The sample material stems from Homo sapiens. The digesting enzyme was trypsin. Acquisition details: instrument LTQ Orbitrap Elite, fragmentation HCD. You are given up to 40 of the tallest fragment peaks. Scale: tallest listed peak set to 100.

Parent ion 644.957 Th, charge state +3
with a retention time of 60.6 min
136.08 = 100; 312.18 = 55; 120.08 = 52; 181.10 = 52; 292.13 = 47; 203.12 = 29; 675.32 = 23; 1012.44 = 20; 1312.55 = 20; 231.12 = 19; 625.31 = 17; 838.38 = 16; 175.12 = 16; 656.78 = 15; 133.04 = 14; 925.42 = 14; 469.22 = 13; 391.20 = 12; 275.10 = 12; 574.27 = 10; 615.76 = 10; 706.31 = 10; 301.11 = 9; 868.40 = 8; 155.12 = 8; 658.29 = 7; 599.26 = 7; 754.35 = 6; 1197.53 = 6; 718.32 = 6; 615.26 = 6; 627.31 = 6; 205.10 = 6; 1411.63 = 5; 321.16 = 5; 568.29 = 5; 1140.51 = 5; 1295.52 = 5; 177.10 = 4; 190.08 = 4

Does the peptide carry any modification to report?
Yes, list deamidation on N6.

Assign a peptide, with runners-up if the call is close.
#1 YQVMVN(+0.98)GQSSYTFDHR	firm

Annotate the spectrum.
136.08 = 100 [imm. Y]; 312.18 = 55 [y2]; 120.08 = 52 [imm. F]; 181.10 = 52 [?]; 292.13 = 47 [b2]; 203.12 = 29 [internal-VM-CO]; 675.32 = 23 [y5]; 1012.44 = 20 [y8]; 1312.55 = 20 [y11]; 231.12 = 19 [internal-VM]; 625.31 = 17 [?]; 838.38 = 16 [y6]; 175.12 = 16 [y1]; 656.78 = 15 [y11²⁺]; 133.04 = 14 [?]; 925.42 = 14 [y7]; 469.22 = 13 [?]; 391.20 = 12 [b3]; 275.10 = 12 [b2-NH3]; 574.27 = 10 [y4]; 615.76 = 10 [?]; 706.31 = 10 [y12²⁺]; 301.11 = 9 [internal-N(+0.98)GQ]; 868.40 = 8 [?]; 155.12 = 8 [?]; 658.29 = 7 [y5-NH3]; 599.26 = 7 [y10²⁺]; 754.35 = 6 [?]; 1197.53 = 6 [y10]; 718.32 = 6 [b6-H2O]; 615.26 = 6 [?]; 627.31 = 6 [?]; 205.10 = 6 [?]; 1411.63 = 5 [y12]; 321.16 = 5 [?]; 568.29 = 5 [?]; 1140.51 = 5 [y9]; 1295.52 = 5 [y11-NH3]; 177.10 = 4 [?]; 190.08 = 4 [?]

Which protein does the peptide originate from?
Galectin-10 (CLC, Q05315), residues 100 to 115.

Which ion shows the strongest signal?
The peak at m/z 136.08 is assigned to imm. Y, which represents the immonium ion of tyrosine.